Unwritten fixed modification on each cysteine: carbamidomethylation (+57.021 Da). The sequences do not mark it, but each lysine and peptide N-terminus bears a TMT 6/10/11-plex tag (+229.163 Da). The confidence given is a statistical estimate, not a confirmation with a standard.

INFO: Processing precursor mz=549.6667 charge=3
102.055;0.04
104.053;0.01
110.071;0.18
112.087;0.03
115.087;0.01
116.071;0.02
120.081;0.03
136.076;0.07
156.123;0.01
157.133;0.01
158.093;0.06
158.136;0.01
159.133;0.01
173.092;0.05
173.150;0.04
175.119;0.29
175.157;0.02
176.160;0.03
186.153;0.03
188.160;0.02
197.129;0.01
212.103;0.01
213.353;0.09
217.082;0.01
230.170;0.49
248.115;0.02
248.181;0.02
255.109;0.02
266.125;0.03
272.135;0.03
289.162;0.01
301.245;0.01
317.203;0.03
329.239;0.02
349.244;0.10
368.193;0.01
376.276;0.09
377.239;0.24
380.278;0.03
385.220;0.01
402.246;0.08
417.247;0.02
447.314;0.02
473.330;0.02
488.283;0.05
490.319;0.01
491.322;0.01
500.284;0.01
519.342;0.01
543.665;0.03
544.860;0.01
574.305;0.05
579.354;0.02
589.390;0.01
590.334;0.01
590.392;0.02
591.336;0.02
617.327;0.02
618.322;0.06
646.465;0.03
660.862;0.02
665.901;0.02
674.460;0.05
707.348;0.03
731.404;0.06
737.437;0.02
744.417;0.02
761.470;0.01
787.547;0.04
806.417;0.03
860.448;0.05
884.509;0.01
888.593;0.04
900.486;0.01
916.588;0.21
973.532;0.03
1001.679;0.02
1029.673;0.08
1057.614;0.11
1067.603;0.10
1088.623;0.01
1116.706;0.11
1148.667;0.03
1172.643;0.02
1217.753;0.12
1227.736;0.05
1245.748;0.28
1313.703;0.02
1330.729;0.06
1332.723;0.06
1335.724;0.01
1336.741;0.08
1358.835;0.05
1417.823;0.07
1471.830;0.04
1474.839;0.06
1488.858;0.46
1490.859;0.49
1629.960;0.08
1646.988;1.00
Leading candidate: SKIEISELNR 0.99
Calculated monoisotopic mass: 1645.9769 Da
Mass error: +0.9 ppm
Explained intensity: 49%
Backbone bonds with an ion: 9 of 9
Species: Homo sapiens
Cleavage: one end was not made by the enzyme
Ions assigned: 1646.988 is precursor; 230.170 is cleaved tag; 175.119 is y1; 1245.748 is b7; 916.588 is b4; 1217.753 is a7; 1116.706 is b6; 1029.673 is b5; 402.246 is y3; 731.404 is y6; 618.322 is y5; 158.093 is y1-17; 674.460 is b2; 860.448 is y7; 1358.835 is b8; 1227.736 is b7-18; 102.055 is imm E; 888.593 is a4; 787.547 is b3; 973.532 is y8; 272.135 is y2-17; 646.465 is a2; 112.087 is imm R-17; 543.665 is precursor-18(3+); 317.203 is b1; 665.901 is y9(2+); 1001.679 is a5; 289.162 is y2; 385.220 is y3-17

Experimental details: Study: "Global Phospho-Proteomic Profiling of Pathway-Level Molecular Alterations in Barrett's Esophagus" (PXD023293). Sampled organism(s): Homo sapiens. The protein sample was treated with trypsin for digestion. Instrument: Q Exactive HF-X. Fragments with a clear isotope pattern were recalculated as singly charged ions.